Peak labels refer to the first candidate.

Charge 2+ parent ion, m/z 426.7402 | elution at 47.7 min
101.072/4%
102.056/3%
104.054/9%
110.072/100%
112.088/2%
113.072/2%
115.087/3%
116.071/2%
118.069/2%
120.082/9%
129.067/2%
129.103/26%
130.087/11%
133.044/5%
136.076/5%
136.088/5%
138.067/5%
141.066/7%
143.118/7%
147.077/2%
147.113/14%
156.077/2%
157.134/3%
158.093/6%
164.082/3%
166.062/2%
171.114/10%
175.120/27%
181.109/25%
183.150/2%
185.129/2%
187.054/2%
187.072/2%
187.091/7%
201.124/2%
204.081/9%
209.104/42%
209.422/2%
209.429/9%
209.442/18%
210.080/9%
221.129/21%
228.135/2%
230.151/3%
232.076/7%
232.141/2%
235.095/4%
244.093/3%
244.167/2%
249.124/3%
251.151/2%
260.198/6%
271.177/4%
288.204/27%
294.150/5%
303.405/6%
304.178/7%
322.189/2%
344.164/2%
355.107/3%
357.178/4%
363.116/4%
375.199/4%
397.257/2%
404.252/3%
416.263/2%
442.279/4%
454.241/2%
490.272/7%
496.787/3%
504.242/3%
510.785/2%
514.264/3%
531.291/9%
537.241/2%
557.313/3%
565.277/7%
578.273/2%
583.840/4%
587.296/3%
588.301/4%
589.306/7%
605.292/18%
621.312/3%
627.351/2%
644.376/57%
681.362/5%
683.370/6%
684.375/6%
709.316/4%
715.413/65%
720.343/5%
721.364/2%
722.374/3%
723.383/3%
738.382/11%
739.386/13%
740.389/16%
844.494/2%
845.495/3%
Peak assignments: 175.120 y1+; 288.204 y2+; 531.291 y4+; 644.376 y5+; 715.413 y6+; 209.104 b2+; 322.189 b3+; 565.277 b5+; 158.093 y1-NH3+; 271.177 y2-NH3+; 514.264 y4-NH3+; 627.351 y5-NH3+; 304.178 b3-H2O+; 181.109 a2+; 157.134 internal AL-CO; 185.129 internal AL; 228.135 internal LN; 244.093 internal NE; 357.178 internal LNE; 102.056 imm(E); 110.072 imm(H); 112.088 imm(R-NH3)
Peptide candidates:
- HALNEIR	0.95
PTMs: none | Molecular formula: C36H61N13O11 | Precursor mass error: +5.3 ppm | Backbone bonds with an ion: 5 of 6 | From protein: Ubiquinone biosynthesis O-methyltransferase, mitochondrial (Coq3, Q9VIF3) | Position in protein: 63-69

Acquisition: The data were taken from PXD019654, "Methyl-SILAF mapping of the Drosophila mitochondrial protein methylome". Sample organism: Drosophila melanogaster. Proteins were subjected to digestion with trypsin. The peptide ions were fragmented by HCD.